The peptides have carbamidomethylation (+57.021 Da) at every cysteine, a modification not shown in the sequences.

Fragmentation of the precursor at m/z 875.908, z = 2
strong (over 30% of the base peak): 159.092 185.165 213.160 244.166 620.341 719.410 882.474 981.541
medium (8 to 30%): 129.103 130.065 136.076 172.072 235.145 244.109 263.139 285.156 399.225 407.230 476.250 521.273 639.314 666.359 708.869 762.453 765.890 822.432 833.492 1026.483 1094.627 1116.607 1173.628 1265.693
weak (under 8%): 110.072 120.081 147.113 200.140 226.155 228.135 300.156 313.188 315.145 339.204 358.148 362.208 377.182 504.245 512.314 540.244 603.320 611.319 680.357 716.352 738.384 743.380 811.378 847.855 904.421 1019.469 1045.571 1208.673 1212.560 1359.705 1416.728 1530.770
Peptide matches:
1) (-17.03)-QLWQWTDGSTNLYR	0.60
2) KADSDSEDKGEESKPK at M+1	0.10
3) other	0.30
More than one sequence is compatible with the scan.
Peak labels (best match): 136.076: immonium Y, 159.092: immonium W, 666.359: y5, 811.378: y13-H2O²⁺, 1026.483: y9, 1212.560: y10
Likely also present: LVEGILHAPDAGWGNLVYVVNYPK, charge 3, m/z 875.47; its peaks: 147.113: y1, 213.160: b2, 244.166: y2, 399.225: b4, 407.230: y3, 521.273: y4, 620.341: y5, 719.410: y6, 762.453: b7, 833.492: b8, 882.474: y7, 981.541: y8, 1045.571: b10, 1094.627: y9, 1116.607: b11, 1173.628: b12, 1208.673: y10, 1265.693: y11, 1359.705: b13, 1416.728: b14, 1530.770: b15

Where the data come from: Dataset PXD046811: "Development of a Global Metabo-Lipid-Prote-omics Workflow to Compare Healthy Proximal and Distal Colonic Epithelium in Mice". Derived from Mus musculus. Sample conditions: genotype: wild type; health: healthy. Digest: trypsin. Acquisition: HCD on Q Exactive HF-X.